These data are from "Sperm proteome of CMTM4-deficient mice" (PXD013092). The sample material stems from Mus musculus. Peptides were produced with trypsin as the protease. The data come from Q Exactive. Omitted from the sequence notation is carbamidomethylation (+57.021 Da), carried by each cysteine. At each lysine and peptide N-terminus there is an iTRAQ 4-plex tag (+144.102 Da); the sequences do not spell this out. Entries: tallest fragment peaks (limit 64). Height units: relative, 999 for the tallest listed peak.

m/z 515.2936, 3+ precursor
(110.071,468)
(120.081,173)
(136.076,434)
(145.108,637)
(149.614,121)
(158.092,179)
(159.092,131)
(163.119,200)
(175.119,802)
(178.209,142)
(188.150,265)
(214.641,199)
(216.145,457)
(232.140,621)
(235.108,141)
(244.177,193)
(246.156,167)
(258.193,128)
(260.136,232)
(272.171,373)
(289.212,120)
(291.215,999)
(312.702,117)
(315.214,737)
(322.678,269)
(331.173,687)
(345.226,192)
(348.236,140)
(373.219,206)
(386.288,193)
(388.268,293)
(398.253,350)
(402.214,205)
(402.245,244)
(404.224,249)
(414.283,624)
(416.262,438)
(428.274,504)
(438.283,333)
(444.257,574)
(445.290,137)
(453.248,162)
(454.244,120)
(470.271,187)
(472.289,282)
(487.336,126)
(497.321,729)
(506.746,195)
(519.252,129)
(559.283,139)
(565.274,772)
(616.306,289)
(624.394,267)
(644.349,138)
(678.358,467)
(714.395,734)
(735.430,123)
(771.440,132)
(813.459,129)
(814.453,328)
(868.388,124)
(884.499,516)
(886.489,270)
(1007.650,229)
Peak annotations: 291.22 (y1), 428.27 (y2), 214.64 (y2(2+)), 624.39 (y4), 312.70 (y4(2+)), 565.27 (b3), 678.36 (b4), 735.43 (y5-H2O), 246.16 (a1), 110.07 (immonium H), 136.08 (immonium Y), 145.11 (intact tag)
Putative IDs: {"EYQIIEPVHK": 0.99}
Matched intensity: 25%
Bond coverage: 5 of 9
Protein match: Cyclic nucleotide-binding domain-containing protein 2 (Cnbd2, Q9D5U8)
Protein positions: 135-144
Measured neutral mass: 1542.859 Da
Order not fixed by the main ion series: E1-Q3, I5-E6, P7-V8